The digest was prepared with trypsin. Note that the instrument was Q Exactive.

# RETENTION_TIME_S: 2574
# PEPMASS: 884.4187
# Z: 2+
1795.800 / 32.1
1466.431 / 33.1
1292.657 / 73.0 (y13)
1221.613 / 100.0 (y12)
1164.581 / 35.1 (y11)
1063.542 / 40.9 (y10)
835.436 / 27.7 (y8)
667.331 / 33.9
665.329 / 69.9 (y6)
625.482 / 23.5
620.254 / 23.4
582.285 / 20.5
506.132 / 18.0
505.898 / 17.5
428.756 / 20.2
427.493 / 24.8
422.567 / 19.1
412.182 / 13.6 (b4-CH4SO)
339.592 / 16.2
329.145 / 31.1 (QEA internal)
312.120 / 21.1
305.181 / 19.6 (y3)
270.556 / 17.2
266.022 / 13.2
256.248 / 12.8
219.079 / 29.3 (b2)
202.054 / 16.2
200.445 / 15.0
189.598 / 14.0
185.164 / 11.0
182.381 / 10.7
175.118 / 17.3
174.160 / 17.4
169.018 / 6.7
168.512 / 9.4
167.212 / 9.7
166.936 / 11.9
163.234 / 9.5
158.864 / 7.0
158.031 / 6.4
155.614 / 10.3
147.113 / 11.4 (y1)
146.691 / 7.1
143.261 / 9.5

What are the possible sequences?
AM[Oxidation]QEAGTDIAVLC[Carbamidomethyl]SSAK
Match confidence: confident, 99%

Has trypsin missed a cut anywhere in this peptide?
Zero missed sites.

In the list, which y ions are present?
y1, y3, y6, y8, y10, y11, y12 and y13.